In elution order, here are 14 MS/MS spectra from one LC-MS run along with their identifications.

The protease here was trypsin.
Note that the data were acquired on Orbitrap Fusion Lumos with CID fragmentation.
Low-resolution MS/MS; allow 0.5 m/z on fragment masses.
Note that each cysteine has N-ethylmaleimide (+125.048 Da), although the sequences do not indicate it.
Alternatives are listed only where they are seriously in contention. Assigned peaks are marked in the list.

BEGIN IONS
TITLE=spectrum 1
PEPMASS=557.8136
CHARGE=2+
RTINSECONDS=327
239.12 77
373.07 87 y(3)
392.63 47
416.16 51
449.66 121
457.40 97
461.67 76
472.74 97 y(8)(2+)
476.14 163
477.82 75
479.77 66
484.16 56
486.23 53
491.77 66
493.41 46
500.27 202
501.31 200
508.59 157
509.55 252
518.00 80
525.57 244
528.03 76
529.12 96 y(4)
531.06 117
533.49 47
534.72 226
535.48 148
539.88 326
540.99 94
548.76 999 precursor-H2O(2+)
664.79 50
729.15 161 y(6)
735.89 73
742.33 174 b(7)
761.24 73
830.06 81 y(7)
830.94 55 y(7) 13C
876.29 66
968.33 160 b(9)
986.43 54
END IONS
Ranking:
1. IGNTSLRPEK | firm
Modifications: none | Molecular formula: C47H83N15O16 | Precursor mass error: -1.4 ppm | Share of listed intensity explained: 35% | Backbone bonds with an ion: 6 of 9 | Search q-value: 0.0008 | Observed mass: 1113.613 Da | Residues the ladder does not order: I1-G2, S5-L6, P8-E9

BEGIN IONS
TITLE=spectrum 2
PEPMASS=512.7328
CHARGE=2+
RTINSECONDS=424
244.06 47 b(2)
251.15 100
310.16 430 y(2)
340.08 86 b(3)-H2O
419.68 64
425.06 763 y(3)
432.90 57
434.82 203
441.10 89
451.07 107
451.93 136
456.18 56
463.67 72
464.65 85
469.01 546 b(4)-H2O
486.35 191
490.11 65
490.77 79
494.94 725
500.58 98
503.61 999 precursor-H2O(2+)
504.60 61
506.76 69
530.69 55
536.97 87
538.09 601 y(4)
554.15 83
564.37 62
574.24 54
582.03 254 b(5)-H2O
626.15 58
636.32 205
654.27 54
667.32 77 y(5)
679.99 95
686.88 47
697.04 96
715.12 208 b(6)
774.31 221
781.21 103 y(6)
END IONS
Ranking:
1. ENNEIDYK | firm
Modifications: none | Molecular formula: C43H65N11O18 | Precursor mass error: +0.1 ppm | Share of listed intensity explained: 55% | Backbone bonds with an ion: 5 of 7 | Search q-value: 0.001 | Observed mass: 1023.451 Da | Residues the ladder does not order: E1-N2, Y7-K8

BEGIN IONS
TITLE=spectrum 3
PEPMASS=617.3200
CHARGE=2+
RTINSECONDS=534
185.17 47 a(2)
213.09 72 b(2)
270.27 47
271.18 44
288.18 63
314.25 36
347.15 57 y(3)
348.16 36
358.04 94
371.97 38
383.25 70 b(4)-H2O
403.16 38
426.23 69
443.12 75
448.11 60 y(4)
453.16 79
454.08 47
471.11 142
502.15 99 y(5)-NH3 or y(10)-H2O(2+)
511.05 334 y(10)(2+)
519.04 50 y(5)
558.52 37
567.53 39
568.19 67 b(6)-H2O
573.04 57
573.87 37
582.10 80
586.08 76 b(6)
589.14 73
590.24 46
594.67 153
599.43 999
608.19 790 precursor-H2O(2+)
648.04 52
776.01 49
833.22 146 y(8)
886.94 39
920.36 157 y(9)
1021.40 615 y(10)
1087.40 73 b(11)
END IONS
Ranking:
1. VLTSGQEATAEK | firm
Modifications: none | Molecular formula: C51H88N14O21 | Precursor mass error: +0.5 ppm | Share of listed intensity explained: 52% | Backbone bonds with an ion: 8 of 11 | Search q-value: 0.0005 | Observed mass: 1232.625 Da | Residues the ladder does not order: V1-L2, G5-Q6, A10-E11

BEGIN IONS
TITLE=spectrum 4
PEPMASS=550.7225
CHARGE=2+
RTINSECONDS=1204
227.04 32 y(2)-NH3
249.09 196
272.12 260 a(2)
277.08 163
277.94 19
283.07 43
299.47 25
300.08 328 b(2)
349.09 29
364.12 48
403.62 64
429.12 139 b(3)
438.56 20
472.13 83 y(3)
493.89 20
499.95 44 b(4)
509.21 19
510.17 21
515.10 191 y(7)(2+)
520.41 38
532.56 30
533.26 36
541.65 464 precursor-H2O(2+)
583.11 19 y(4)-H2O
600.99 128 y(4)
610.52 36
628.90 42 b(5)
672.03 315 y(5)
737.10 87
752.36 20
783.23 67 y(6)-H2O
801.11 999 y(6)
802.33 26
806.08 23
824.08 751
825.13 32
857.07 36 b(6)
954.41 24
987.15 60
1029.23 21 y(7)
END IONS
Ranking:
1. ACEAECPK | firm
Modifications: only the fixed ones | Molecular formula: C45H69N11O17S2 | Precursor mass error: -0.9 ppm | Share of listed intensity explained: 63% | Backbone bonds with an ion: 6 of 7 | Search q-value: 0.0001 | Observed mass: 1099.430 Da | Residues the ladder does not order: P7-K8

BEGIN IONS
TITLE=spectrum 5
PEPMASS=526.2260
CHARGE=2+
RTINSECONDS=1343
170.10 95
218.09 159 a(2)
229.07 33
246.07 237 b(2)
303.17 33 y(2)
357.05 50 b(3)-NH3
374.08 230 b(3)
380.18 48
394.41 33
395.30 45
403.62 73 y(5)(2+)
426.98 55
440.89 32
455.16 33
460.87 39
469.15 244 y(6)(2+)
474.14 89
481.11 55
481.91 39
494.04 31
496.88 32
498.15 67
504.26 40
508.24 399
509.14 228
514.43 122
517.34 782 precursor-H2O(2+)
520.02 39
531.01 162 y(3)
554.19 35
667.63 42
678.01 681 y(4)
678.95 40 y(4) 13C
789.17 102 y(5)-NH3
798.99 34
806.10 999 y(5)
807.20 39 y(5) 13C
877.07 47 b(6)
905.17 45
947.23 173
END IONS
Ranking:
1. NMQFCQR | firm
Modifications: only the fixed ones | Molecular formula: C43H66N14O13S2 | Precursor mass error: -0.1 ppm | Share of listed intensity explained: 67% | Backbone bonds with an ion: 6 of 6 | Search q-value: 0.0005 | Taxon: Mus musculus | Observed mass: 1050.437 Da | Residues the ladder does not order: none

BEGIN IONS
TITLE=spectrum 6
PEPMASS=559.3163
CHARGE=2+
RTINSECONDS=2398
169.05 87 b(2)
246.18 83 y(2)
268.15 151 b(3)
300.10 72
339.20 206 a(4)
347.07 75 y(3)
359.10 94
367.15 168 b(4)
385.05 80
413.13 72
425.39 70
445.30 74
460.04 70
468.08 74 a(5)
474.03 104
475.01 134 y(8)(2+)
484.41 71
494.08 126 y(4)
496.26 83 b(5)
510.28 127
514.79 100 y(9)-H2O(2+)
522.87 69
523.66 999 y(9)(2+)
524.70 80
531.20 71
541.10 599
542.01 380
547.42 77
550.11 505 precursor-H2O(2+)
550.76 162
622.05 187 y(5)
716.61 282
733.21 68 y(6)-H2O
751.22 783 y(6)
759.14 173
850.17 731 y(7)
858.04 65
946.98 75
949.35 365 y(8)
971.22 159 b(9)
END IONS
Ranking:
1. APVVEQFTVK | firm
Modifications: none | Molecular formula: C52H84N12O15 | Precursor mass error: +0.1 ppm | Share of listed intensity explained: 64% | Backbone bonds with an ion: 9 of 9 | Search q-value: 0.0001 | Observed mass: 1116.618 Da | Residues the ladder does not order: none

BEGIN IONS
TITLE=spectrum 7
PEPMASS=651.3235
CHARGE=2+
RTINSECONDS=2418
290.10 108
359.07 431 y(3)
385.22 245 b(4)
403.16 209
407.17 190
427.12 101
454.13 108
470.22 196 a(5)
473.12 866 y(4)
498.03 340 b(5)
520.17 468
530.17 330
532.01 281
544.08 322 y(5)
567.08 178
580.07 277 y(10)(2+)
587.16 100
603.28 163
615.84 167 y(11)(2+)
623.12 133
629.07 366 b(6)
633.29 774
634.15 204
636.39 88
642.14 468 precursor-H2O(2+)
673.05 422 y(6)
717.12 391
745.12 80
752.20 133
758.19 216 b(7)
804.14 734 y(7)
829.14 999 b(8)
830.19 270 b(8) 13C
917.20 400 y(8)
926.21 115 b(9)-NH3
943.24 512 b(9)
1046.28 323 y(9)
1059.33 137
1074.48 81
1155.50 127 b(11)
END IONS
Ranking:
1. AAIEIMEANPDK | firm
Modifications: none | Molecular formula: C55H92N14O20S | Precursor mass error: -0.7 ppm | Share of listed intensity explained: 65% | Backbone bonds with an ion: 10 of 11 | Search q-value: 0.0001 | Observed mass: 1300.632 Da | Residues the ladder does not order: P10-D11

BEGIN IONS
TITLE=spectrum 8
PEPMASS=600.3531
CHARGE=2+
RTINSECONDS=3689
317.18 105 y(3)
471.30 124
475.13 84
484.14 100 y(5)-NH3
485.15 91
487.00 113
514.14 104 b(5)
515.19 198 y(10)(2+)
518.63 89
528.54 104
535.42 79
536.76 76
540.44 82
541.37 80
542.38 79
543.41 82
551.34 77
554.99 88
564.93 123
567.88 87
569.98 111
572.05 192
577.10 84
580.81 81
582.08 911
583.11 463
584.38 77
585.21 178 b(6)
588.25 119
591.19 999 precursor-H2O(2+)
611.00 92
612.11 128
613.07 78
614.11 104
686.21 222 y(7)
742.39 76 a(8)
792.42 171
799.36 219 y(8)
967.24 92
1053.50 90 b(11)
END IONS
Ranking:
1. VATEIANAIGLK | firm
Modifications: none | Molecular formula: C53H94N14O17 | Precursor mass error: -0.4 ppm | Share of listed intensity explained: 36% | Backbone bonds with an ion: 6 of 11 | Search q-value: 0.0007 | Observed mass: 1198.692 Da | Residues the ladder does not order: V1-A2, T3-E4, N7-I9, G10-L11

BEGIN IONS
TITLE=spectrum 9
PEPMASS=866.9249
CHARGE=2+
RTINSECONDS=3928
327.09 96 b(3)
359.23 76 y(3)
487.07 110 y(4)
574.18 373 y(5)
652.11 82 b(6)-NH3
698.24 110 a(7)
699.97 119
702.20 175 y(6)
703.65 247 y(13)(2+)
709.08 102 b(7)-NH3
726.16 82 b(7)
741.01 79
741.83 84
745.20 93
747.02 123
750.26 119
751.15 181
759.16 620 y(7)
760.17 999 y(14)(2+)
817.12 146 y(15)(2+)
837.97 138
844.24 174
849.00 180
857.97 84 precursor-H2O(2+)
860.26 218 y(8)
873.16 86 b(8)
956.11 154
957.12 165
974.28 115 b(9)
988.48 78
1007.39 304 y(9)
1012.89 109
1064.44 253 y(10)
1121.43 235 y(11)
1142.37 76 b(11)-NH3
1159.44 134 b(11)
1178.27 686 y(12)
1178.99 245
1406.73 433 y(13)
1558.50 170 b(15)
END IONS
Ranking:
1. VNLCGGGFTGQSQALR | firm
Modifications: only the fixed ones | Molecular formula: C73H117N23O24S | Precursor mass error: -0.6 ppm | Share of listed intensity explained: 75% | Backbone bonds with an ion: 14 of 15 | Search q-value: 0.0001 | Observed mass: 1731.835 Da | Residues the ladder does not order: A14-L15

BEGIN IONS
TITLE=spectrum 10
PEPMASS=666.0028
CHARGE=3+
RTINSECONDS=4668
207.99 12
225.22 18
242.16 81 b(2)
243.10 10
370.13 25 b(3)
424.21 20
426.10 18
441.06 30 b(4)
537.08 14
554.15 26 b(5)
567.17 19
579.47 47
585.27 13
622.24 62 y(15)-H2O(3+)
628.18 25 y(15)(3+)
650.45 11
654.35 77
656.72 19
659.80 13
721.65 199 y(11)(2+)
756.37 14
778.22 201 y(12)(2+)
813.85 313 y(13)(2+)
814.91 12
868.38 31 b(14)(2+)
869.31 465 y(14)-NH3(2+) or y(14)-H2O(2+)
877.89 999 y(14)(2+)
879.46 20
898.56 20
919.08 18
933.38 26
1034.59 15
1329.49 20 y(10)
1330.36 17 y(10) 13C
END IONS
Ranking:
1. LQQALLPVVDYEHCSR | firm
Modifications: only the fixed ones | Molecular formula: C88H138N24O27S | Precursor mass error: -0.9 ppm | Share of listed intensity explained: 86% | Backbone bonds with an ion: 7 of 15 | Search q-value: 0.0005 | Observed mass: 1994.987 Da | Residues the ladder does not order: P7-C14, S15-R16

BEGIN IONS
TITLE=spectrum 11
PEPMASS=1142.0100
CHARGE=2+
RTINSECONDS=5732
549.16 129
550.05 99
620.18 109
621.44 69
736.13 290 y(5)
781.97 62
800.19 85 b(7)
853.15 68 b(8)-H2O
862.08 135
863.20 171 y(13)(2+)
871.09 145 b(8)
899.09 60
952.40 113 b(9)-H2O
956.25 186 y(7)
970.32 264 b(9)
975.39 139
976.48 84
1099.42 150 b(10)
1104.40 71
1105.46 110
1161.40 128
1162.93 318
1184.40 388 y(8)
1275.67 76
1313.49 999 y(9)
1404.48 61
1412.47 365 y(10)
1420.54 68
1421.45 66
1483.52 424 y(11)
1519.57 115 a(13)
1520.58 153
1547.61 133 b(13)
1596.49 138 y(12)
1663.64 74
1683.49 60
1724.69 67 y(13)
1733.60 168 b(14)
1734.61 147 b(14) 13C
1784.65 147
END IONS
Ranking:
1. AQTEEQLAVECGYWNNFR | firm
Modifications: only the fixed ones | Molecular formula: C100H143N27O33S | Precursor mass error: -0.3 ppm | Share of listed intensity explained: 67% | Backbone bonds with an ion: 9 of 17 | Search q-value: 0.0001 | Observed mass: 2282.005 Da | Residues the ladder does not order: A1-E5, G12-Y13, N15-R18

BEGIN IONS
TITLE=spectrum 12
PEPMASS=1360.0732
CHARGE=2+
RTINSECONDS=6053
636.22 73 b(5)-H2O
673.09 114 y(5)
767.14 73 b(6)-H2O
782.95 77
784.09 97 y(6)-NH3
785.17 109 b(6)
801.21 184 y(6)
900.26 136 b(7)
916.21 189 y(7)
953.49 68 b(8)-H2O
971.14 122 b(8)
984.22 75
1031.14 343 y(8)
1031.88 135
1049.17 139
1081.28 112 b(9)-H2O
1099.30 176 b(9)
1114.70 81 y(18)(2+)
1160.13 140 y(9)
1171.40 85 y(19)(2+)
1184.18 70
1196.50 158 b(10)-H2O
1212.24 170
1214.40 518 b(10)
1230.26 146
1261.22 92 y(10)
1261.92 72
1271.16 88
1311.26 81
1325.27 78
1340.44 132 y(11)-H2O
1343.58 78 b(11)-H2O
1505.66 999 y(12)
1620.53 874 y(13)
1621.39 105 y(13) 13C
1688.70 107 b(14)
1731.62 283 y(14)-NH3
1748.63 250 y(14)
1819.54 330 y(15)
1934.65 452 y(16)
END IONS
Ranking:
1. TEFLYMDAQDFPTEDDQYEAYK | firm
Modifications: none | Molecular formula: C122H167N25O44S | Precursor mass error: -0.0 ppm | Share of listed intensity explained: 85% | Backbone bonds with an ion: 13 of 21 | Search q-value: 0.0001 | Observed mass: 2718.132 Da | Residues the ladder does not order: T1-F3, Y5-M6, F11-P12, Y18-K22

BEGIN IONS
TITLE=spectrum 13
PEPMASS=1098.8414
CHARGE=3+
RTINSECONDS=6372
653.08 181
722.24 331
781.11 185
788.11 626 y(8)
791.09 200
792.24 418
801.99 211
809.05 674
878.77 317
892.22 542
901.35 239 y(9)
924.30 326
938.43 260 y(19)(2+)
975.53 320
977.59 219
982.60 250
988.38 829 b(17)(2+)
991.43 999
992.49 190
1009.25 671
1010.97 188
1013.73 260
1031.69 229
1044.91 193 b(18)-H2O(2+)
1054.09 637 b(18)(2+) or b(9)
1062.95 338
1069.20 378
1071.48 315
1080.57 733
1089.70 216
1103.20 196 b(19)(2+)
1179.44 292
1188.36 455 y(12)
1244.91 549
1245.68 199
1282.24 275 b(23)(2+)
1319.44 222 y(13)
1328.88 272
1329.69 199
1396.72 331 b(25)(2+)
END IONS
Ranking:
1. CNVSSLHTSHCLASGEVMVSTLGDLQGNGK | good
Modifications: only the fixed ones | Molecular formula: C136H220N40O49S3 | Precursor mass error: -2.8 ppm | Share of listed intensity explained: 29% | Backbone bonds with an ion: 8 of 29 | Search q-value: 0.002 | Taxon: Mus musculus | Observed mass: 3293.502 Da | Residues the ladder does not order: C1-C11, L12-V17, S20-T21, D24-L25, Q26-K30

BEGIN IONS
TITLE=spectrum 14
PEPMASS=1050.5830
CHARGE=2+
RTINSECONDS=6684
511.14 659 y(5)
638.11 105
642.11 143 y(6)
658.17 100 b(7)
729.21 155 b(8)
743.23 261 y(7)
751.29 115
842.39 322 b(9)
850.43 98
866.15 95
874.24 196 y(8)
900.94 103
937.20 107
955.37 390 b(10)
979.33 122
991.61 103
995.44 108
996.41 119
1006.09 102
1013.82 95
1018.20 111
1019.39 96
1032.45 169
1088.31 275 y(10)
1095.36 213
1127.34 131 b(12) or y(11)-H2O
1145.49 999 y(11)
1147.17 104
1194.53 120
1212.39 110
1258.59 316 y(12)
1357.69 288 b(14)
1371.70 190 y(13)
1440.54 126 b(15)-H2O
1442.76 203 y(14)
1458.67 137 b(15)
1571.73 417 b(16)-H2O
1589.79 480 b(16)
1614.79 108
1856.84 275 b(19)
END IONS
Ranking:
1. IGAGFIVALLGDVMTMPGLPK | firm
Modifications: none | Molecular formula: C97H162N22O25S2 | Precursor mass error: -0.4 ppm | Share of listed intensity explained: 72% | Backbone bonds with an ion: 10 of 20 | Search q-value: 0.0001 | Observed mass: 2099.151 Da | Residues the ladder does not order: I1-V7, D12-V13, P17-L19, P20-K21